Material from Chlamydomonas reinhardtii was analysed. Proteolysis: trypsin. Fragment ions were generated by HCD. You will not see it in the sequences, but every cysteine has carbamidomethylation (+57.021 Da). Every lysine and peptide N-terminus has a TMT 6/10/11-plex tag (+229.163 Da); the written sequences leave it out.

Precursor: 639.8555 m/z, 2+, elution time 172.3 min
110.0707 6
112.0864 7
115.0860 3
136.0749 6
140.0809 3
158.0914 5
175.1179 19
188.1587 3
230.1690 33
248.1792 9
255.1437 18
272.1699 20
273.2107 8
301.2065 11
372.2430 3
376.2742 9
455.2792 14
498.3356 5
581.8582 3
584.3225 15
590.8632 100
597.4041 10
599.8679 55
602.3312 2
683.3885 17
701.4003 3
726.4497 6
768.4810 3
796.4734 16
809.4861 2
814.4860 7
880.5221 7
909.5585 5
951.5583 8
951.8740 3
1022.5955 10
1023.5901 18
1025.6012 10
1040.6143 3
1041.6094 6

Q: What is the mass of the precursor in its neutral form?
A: (m/z − 1.00728) × 2 = 1277.696 Da.

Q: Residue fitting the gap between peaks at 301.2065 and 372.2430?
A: The interval measures 71.0365 and matches alanine (A), residue mass 71.0371.

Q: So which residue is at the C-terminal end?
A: Arginine (R).

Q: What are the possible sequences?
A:
1) AAT[+79.9663]EVLLPR, 99%

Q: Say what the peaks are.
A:
immonium R-NH3 112.0864
y1-NH3 158.0914
y1 175.1179
tag ion 230.1690
y2-NH3 255.1437
y2 272.1699
a1 273.2107
b1 301.2065
b2 372.2430
b3-H3PO4 455.2792
y4 498.3356
b4-H3PO4 584.3225
prec-H3PO4^2 590.8632
y5 597.4041
b5-H3PO4 683.3885
y6 726.4497
b6-H3PO4 796.4734
y7-H3PO4 809.4861
y8-H3PO4 880.5221
b7-H3PO4 909.5585

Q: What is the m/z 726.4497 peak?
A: That's y6 at m/z 726.4497, in other words the last 6 residues (EVLLPR), charge 1+.